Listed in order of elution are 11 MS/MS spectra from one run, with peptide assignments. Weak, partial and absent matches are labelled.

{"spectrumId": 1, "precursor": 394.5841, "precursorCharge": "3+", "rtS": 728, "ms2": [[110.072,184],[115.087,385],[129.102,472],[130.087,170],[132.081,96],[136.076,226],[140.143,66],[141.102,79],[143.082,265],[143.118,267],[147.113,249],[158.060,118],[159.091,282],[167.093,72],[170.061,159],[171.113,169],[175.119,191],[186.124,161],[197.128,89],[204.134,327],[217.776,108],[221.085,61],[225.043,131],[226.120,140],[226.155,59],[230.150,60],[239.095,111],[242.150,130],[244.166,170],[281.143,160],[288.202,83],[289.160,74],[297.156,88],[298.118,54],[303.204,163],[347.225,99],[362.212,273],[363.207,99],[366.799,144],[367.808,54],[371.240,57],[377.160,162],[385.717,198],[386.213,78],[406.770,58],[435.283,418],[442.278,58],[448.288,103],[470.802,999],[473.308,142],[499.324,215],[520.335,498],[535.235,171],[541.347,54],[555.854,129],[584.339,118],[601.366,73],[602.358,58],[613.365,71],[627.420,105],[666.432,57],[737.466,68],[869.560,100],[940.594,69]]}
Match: AAVAGK[Carbamidomethyl]KPVVGK [75%]; else AAVAGKK[Carbamidomethyl]PVVGK [10%]
Peak identities (best match): y9 2+ at 470.802 | y10 2+ at 520.335 | y1-H2O at 129.102 | y8 2+ at 435.283 | a2 at 115.087 | y2 at 204.134 | AV-CO internal at 143.118 | b2 at 143.082 | y1 at 147.113 | y5 at 499.324 | y1-NH3 at 130.087 | AV internal at 171.113 | y3 at 303.204 | y2-H2O at 186.124 | b3 at 242.150 | y11 2+ at 555.854 | y6 at 627.420 | y8 at 869.560 | y10 3+ at 347.225 | PV internal at 197.128 | y9 at 940.594 | KP internal at 226.155 | AGK[Carbamidomethyl]K internal at 442.278 | y7 2+ at 406.770 | GK[Carbamidomethyl]K internal at 371.240

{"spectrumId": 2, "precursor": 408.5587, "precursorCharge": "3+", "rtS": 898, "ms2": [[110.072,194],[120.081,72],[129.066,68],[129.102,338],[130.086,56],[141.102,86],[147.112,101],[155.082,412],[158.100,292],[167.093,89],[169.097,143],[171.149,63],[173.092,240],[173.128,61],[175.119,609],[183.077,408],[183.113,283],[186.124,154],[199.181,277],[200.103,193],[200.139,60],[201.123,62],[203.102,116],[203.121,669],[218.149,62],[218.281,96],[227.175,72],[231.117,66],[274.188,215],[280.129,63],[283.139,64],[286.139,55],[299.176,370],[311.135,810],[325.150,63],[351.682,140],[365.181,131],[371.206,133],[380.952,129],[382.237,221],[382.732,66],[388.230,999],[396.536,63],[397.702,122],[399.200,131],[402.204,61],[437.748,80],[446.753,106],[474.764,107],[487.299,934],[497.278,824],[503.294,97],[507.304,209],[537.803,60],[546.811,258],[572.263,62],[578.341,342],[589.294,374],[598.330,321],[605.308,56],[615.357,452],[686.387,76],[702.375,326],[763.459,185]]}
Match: MVTEK[Carbamidomethyl]AGFKR [75%]
Peak identities: y8 2+ at 497.278 | a2 at 203.121 | y1 at 175.119 | y5 at 578.341 | y9 2+ at 546.811 | y6 2+ at 382.237 | y4 at 507.304 | y6 at 763.459 | y7 2+ at 446.753 | y7-H2O 2+ at 437.748 | imm. F at 120.081 | b2 at 231.117 | y9-H2O 2+ at 537.803

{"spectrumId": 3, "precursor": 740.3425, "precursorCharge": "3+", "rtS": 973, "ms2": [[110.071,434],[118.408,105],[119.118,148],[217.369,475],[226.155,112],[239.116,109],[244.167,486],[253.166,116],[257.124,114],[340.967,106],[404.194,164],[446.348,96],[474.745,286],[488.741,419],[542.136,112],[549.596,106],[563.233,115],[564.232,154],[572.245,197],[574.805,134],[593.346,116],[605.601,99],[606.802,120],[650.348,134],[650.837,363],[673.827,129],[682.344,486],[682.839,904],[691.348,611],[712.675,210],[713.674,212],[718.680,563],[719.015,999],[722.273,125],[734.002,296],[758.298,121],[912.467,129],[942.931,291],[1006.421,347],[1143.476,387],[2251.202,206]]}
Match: LRHDVM[Oxidation]AHVHTFGHC[Carbamidomethyl]C[Carbamidomethyl]PK at M+1 [85%]
Backbone bonds with an ion: 7 of 17; Residues whose order the peaks leave open: L1-H8, T11-F12, G13-H14, P17-K18
Peak identities: precursor-CH4SO 3+ iso1 at 719.015 | precursor-CH4SO 3+ at 718.680 | y2 at 244.167 | imm. H at 110.071 | b8 2+ at 488.741 | y9 at 1143.476 | y8 at 1006.421 | precursor-H2O 3+ at 734.002 | y9 2+ at 572.245 | y3 at 404.194 | y4 at 564.232 | y6 at 758.298 | b10 2+ at 606.802 | b2-NH3 at 253.166 | y9-H2O 2+ at 563.233 | y2-H2O at 226.155

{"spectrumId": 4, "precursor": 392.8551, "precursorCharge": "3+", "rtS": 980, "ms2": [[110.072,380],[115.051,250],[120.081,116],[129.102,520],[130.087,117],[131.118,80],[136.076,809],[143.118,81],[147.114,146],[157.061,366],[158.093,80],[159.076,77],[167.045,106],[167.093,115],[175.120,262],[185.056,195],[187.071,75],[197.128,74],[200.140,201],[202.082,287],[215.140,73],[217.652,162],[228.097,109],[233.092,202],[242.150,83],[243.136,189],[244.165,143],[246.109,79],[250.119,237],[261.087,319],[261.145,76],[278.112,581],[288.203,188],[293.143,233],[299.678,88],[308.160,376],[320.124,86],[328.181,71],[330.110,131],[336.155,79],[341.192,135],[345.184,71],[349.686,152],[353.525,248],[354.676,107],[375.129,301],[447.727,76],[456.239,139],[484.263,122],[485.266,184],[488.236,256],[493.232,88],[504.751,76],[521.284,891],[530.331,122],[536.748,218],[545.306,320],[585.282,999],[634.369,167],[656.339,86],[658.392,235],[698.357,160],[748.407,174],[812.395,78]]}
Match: SNYNLPM[Oxidation]H[Carbamidomethyl]K [70%]; else SNYNLP[Oxidation]MH[Carbamidomethyl]K [5%]
Peak identities (best match): y4 at 585.282 | y4-CH4SO at 521.284 | imm. Y at 136.076 | y1-H2O at 129.102 | imm. H at 110.072 | b2 at 202.082 | y3 at 488.236 | y4 2+ at 293.143 | y8-NH3 2+ at 536.748 | b2-NH3 at 185.056 | y6-CH4SO at 748.407 | y5-CH4SO at 634.369 | y5 at 698.357 | y5 2+ at 349.686 | y1 at 147.114 | y2 at 341.192 | y1-NH3 at 130.087 | y6 at 812.395 | y4-CH4SO 2+ at 261.145

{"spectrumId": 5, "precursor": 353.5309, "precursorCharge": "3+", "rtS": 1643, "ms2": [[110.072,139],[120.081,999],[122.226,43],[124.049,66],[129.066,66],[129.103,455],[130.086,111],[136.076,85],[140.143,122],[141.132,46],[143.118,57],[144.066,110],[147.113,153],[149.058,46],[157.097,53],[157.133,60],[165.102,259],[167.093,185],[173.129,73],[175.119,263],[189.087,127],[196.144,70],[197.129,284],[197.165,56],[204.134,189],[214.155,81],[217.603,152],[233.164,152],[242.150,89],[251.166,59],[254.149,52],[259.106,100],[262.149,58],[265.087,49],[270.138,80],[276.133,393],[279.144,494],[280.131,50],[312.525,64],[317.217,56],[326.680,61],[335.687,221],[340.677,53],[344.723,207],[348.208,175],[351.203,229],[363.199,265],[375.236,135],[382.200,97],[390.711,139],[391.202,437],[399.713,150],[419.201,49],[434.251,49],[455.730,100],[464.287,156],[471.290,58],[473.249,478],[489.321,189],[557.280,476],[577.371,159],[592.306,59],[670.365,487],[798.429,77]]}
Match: IFQIH[Carbamidomethyl]TSR [90%]
Backbone bonds with an ion: 7 of 7; Residues whose order the peaks leave open: none
Peak identities: imm. F at 120.081 | y4 2+ at 279.144 | y5 at 670.365 | y7 2+ at 473.249 | y4 at 557.280 | y6-NH3 2+ at 391.202 | FQ internal at 276.133 | y3 at 363.199 | y1 at 175.119 | y5 2+ at 335.687 | a2 at 233.164 | y6 2+ at 399.713 | imm. H at 110.072 | b6-NH3 2+ at 390.711 | TS internal at 189.087 | QI internal at 242.150 | QI-CO internal at 214.155 | y4-H2O 2+ at 270.138 | y6 at 798.429 | y5-H2O 2+ at 326.680 | y2 at 262.149

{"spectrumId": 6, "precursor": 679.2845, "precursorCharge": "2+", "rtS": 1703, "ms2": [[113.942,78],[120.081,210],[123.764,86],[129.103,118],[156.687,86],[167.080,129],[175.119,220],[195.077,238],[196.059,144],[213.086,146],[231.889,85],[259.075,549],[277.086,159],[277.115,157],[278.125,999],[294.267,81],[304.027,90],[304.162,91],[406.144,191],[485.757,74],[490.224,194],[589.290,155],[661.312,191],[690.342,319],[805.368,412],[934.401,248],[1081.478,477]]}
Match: EM[Oxidation]FEDTVE[Carbamidomethyl]ER [70%]
Peak identities: b2-H2O at 259.075 | y8 at 1081.478 | y6 at 805.368 | y5 at 690.342 | y7 at 934.401 | y1 at 175.119 | imm. F at 120.081 | y3 at 490.224 | b3-H2O at 406.144 | b2 at 277.086 | FE internal at 277.115 | y4 at 589.290 | b2-CH4SO at 213.086 | y2 at 304.162

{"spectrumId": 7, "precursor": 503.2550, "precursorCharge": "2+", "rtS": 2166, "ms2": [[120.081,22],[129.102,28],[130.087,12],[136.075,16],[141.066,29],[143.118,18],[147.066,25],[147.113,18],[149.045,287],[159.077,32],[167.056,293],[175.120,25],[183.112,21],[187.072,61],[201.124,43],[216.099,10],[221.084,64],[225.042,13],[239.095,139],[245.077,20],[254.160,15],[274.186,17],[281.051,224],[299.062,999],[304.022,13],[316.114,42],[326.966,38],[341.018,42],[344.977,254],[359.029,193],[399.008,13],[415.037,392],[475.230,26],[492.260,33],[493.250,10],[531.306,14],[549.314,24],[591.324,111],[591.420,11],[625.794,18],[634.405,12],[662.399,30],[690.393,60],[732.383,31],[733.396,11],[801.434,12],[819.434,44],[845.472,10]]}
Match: ADEVVW[Dioxidation]VR [40%]
Peak identities: y4 at 591.324 | b2 at 187.072 | y5 at 690.393 | y6 at 819.434 | b3 at 316.114 | y3 at 492.260 | a2 at 159.077 | y3-NH3 at 475.230 | y1 at 175.120 | y2 at 274.186 | y6-H2O at 801.434

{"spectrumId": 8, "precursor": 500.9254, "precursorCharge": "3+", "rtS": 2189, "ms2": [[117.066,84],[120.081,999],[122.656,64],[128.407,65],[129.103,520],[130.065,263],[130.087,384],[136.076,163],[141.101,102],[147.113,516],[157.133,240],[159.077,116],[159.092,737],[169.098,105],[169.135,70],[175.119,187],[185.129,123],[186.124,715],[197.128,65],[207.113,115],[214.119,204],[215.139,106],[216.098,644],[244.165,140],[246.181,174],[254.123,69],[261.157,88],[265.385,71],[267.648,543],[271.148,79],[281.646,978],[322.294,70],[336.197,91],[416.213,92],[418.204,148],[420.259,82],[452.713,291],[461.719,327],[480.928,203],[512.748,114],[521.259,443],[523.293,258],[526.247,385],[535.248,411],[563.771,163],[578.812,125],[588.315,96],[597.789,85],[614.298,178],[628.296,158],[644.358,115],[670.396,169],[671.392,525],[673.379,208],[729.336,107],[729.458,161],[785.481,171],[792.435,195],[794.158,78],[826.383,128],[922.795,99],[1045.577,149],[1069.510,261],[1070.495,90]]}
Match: NRPH[Carbamidomethyl]IC[Carbamidomethyl]SFWVK [75%]
Peak identities: imm. F at 120.081 | b4 2+ at 281.646 | imm. W at 159.092 | y1-H2O at 129.103 | y1 at 147.113 | b8 2+ at 535.248 | b8-H2O 2+ at 526.247 | y1-NH3 at 130.087 | b7 2+ at 461.719 | b7-H2O 2+ at 452.713 | b8 at 1069.510 | y2 at 246.181 | b9 2+ at 628.296 | b6 2+ at 418.204 | y6 at 826.383 | b2 at 271.148 | b2-NH3 at 254.123

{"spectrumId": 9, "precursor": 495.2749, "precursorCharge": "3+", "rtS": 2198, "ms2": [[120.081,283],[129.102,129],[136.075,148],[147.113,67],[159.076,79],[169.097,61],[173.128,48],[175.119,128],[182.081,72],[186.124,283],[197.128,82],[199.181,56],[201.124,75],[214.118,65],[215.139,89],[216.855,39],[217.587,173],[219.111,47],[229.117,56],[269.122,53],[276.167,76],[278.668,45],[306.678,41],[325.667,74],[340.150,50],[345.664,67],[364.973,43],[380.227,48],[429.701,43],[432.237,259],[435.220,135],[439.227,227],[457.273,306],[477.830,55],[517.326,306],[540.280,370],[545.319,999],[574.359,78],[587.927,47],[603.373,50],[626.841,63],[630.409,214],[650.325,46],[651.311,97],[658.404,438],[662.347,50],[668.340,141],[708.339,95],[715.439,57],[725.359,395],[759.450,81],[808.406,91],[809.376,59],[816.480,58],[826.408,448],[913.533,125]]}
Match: [Carbamidomethyl]-RAFIITGQTYTR [65%]
Peak identities: b4 at 545.319 | y7 at 826.408 | b5 at 658.404 | y6 at 725.359 | y4 at 540.280 | a4 at 517.326 | imm. F at 120.081 | b3 at 432.237 | y3 at 439.227 | a5 at 630.409 | imm. Y at 136.075 | y5 at 668.340 | y1 at 175.119 | y5-NH3 at 651.311 | y6-NH3 at 708.339 | IT internal at 215.139 | IT-H2O internal at 197.128 | b6 at 759.450 | TG internal at 159.076 | y2 at 276.167 | y5-H2O 2+ at 325.667 | y11-H2O 2+ at 626.841 | y7-NH3 at 809.376 | b7 at 816.480 | b6 2+ at 380.227 | AF internal at 219.111 | y5-H2O at 650.325

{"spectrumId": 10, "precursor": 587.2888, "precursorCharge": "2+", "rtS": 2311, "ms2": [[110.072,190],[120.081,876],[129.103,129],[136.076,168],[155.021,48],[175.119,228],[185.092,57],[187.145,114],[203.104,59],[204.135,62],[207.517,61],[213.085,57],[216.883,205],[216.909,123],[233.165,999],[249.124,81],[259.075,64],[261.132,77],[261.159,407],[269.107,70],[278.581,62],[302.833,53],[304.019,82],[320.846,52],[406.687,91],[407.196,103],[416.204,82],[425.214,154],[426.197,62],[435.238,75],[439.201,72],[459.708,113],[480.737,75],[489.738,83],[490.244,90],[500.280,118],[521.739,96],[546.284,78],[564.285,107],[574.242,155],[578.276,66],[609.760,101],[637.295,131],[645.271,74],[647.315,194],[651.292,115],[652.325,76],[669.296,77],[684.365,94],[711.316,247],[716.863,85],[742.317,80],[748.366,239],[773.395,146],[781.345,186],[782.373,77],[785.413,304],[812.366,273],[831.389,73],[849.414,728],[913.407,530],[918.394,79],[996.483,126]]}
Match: LFTTM[Dioxidation]ELMR [55%]; else LFTTMELM[Dioxidation]R [30%]
Peak identities (best match): a2 at 233.165 | imm. F at 120.081 | y7 at 913.407 | b2 at 261.159 | y6 at 812.366 | y5 at 711.316 | y1 at 175.119 | y8-H2O 2+ at 521.739 | y6 2+ at 406.687 | precursor-H2O 2+ at 578.276

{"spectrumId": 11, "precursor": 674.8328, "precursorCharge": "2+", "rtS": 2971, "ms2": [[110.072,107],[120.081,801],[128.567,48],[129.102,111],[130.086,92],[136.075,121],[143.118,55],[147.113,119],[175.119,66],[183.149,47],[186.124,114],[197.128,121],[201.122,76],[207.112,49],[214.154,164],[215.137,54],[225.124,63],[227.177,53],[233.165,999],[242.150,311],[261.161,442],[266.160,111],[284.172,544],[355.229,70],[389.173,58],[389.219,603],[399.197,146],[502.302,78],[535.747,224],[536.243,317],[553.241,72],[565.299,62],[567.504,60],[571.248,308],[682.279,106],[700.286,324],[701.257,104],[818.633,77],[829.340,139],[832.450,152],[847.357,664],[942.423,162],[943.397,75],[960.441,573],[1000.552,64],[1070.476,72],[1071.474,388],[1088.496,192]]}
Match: FLQLFEGDDHK [99%]
Backbone bonds with an ion: 8 of 10; Residues whose order the peaks leave open: F1-L2, G7-D8
Peak identities: a2 at 233.165 | imm. F at 120.081 | y7 at 847.357 | b3 at 389.219 | y8 at 960.441 | y2 at 284.172 | b2 at 261.161 | y9-NH3 at 1071.474 | y6 at 700.286 | y9-NH3 2+ at 536.243 | LQ internal at 242.150 | y5 at 571.248 | y9-H2O 2+ at 535.747 | y9 at 1088.496 | LQ-CO internal at 214.154 | y8-H2O at 942.423 | y3 at 399.197 | y7-H2O at 829.340 | y1 at 147.113 | y1-H2O at 129.102 | y2-H2O at 266.160 | imm. H at 110.072 | y6-H2O at 682.279 | y1-NH3 at 130.086 | b4 at 502.302 | y9-H2O at 1070.476 | y5-H2O at 553.241

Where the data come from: The sample analysed here came from Homo sapiens. enzyme=trypsin. Run on Q Exactive, fragmented with HCD.